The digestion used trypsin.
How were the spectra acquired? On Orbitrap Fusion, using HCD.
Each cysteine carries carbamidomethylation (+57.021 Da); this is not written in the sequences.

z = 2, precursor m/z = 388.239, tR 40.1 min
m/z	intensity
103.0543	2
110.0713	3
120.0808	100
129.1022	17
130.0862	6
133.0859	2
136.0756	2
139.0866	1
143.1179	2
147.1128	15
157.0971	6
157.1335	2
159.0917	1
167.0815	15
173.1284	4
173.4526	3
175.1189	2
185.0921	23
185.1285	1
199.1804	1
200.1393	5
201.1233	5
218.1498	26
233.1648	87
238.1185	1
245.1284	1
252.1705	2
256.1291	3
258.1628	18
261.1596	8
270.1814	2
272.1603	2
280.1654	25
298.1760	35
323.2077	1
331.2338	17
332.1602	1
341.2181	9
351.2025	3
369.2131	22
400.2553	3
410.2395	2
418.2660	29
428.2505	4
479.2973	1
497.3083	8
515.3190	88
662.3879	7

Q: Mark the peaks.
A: 147.1128 is y1, 218.1498 is y2, 331.2338 is y3, 418.2660 is y4, 515.3190 is y5, 258.1628 is y5(2+), 662.3879 is y6, 261.1596 is b2, 129.1022 is y1-H2O, 130.0862 is y1-NH3, 200.1393 is y2-H2O, 201.1233 is y2-NH3, 400.2553 is y4-H2O, 497.3083 is y5-H2O, 233.1648 is a2, 157.0971 is internal PS-CO, 157.1335 is internal LA-CO, 167.0815 is internal PS-H2O, 185.0921 is internal PS, 185.1285 is internal LA, 245.1284 is internal FP, 272.1603 is internal SLA, 280.1654 is internal PSL-H2O, 298.1760 is internal PSL, 332.1602 is internal FPS, 369.2131 is internal PSLA, 120.0808 is imm(F)

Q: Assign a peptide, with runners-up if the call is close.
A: LFPSLAK, 0.99

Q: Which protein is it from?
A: Glycolate oxidase iron-sulfur subunit (SMUL_1448, A0AA86AM14, Sulfurospirillum multivorans), residues 149 to 155 (not unique: other genes encoding it, 1).

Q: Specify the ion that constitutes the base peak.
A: The peak at m/z 120.0808 belongs to imm(F), i.e. the immonium ion of phenylalanine.

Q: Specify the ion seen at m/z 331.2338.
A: The signal at m/z 331.2338 corresponds to y3, namely the last 3 residues (LAK), charge 1+.